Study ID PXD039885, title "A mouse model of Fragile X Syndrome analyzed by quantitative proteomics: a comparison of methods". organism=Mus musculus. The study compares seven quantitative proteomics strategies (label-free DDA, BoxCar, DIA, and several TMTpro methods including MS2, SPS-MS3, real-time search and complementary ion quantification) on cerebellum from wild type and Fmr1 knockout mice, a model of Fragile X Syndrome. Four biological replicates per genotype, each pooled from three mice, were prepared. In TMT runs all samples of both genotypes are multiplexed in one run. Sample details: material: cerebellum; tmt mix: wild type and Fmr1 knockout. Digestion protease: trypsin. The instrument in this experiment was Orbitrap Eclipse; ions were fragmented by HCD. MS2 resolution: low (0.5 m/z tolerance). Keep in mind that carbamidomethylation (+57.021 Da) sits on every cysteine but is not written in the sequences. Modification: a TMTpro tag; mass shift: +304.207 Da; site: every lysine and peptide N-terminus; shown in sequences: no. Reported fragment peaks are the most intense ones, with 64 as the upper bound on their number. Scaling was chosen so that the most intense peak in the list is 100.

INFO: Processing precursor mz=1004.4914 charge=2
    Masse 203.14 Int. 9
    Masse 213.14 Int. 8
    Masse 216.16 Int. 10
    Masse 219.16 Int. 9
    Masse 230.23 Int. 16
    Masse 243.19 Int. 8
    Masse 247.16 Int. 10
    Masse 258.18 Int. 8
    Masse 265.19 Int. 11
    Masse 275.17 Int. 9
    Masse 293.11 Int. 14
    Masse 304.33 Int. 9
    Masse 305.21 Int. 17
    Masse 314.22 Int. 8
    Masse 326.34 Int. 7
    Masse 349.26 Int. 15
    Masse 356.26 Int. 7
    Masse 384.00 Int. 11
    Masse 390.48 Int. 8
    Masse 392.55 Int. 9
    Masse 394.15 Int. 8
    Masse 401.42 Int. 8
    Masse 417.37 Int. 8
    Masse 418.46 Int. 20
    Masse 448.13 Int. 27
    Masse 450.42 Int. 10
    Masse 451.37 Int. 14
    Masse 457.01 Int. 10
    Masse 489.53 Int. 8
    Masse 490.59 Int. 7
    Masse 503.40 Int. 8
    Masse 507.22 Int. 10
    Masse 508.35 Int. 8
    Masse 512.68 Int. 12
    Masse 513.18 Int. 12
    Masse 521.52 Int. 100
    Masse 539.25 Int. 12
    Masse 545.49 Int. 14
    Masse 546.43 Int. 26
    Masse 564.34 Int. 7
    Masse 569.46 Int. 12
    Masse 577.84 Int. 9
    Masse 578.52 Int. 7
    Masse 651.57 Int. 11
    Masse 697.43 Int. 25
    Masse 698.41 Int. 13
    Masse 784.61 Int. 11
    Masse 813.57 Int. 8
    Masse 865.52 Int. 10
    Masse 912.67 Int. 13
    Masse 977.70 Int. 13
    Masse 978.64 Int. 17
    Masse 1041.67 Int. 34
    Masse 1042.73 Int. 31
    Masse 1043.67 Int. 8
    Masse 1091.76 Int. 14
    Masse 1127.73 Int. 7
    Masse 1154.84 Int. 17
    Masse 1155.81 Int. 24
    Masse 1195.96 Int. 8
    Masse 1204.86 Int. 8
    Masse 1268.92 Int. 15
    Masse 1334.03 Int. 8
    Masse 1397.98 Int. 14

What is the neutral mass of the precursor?
In daltons, 2006.968, from (m/z − 1.00728) × 2.

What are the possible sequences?
SM(ox)GTSQELLEYETTV
Match confidence: 0.99
Lower-ranked matches: none close

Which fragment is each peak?
219.16: y2
392.55: b1
521.52: b2-H2O
539.25: b2
578.52: b3-H2O
697.43: b4
698.41: b4 isotope
784.61: b5
912.67: b6
1041.67: b7
1154.84: b8

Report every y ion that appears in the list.
y2.

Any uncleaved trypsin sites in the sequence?
Missed cleavages: none.